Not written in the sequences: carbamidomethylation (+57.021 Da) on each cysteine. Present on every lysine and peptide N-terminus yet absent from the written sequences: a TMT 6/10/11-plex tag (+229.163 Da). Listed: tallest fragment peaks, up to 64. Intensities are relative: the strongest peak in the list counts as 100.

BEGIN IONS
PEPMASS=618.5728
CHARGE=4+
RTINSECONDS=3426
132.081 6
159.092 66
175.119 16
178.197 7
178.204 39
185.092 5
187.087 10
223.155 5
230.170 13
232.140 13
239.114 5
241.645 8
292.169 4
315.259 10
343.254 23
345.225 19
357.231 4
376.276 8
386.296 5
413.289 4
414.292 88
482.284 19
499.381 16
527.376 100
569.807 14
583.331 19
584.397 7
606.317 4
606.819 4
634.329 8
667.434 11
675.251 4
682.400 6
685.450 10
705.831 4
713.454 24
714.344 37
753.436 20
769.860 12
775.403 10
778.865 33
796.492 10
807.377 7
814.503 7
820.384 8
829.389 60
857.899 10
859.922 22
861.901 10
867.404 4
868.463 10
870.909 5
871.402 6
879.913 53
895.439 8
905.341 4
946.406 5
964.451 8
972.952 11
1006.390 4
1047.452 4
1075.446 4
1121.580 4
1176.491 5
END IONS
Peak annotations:
mz,ion
175.119,y1
232.140,y2
345.225,y3
482.284,y4
241.645,y4++
583.331,y5
292.169,y5++
682.400,y6
753.436,y7
868.463,y8
569.807,y10++
634.329,y11++
714.344,y12++
778.865,y13++
829.389,y14++
879.913,y15++
972.952,y16++
343.254,b1
414.292,b2
527.376,b3
713.454,b4
814.503,b5
859.922,b12++
895.439,b13++
1121.580,y10-NH3
705.831,y12-NH3++
769.860,y13-H2O++
820.384,y14-H2O++
870.909,y15-H2O++
871.402,y15-NH3++
796.492,b5-H2O
315.259,a1
386.296,a2
499.381,a3
239.114,internal TH
159.092,imm(W)
230.170,cleaved tag
Peptide call: IAIWTTECENRDAVTHIGR
ID confidence: 0.99
Alternatives: none
Mods: only the fixed ones; Theoretical neutral mass: 2470.2590 Da; Mass error: +1.3 ppm; Explained intensity: 80%; Bond coverage: 17 of 18; Precursor neutral mass: 2470.262 Da

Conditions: Sample origin: Mus musculus. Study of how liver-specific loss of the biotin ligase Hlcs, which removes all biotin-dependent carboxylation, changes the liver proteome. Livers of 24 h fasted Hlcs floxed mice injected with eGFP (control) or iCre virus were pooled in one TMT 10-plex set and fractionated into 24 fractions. Recorded for this sample: run type: fraction series; material: liver; genotype: Hlcs floxed; time: 24 h fasted; tmt mix: eGFP-injected control and iCre-injected Hlcs liver knockout; fraction: 7. Cleaved with trypsin. Fragmentation: HCD; instrument: Orbitrap Fusion Lumos.